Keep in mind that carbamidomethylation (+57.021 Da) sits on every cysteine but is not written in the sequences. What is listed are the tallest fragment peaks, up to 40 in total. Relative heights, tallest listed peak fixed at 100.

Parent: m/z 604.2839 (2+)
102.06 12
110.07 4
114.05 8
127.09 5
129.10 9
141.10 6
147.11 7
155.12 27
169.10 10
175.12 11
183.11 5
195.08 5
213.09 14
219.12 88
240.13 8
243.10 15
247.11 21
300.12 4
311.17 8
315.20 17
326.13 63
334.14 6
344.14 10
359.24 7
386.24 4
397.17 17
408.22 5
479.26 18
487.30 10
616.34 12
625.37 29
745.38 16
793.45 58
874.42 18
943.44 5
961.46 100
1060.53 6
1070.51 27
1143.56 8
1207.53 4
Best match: M(ox)VSEEEQALR
Estimated probability: 0.99
PTMs: oxidation on M1
Molecular formula: C48H82N14O20S
Calculated monoisotopic mass: 1206.5551 Da
Precursor mass error: -1.5 ppm
Explained intensity: 45%
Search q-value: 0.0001
Observed mass: 1206.553 Da
Fragment ions:
  175.12 y1
  359.24 y3
  487.30 y4
  616.34 y5
  745.38 y6
  874.42 y7
  961.46 y8
  1060.53 y9
  247.11 b2
  334.14 b3
  943.44 y8-H2O
  183.11 b2-CH4SO
  219.12 a2
  102.06 immonium E

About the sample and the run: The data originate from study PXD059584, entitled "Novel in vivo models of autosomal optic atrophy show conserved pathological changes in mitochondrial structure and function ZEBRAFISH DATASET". Organism: Danio rerio. Recorded for this sample: material: larval heads. Digestion of the proteins employed trypsin. Instrument for these spectra: Q Exactive. These are deconvoluted peaks, so an ion of higher charge, the precursor included, can appear at its 1+ m/z.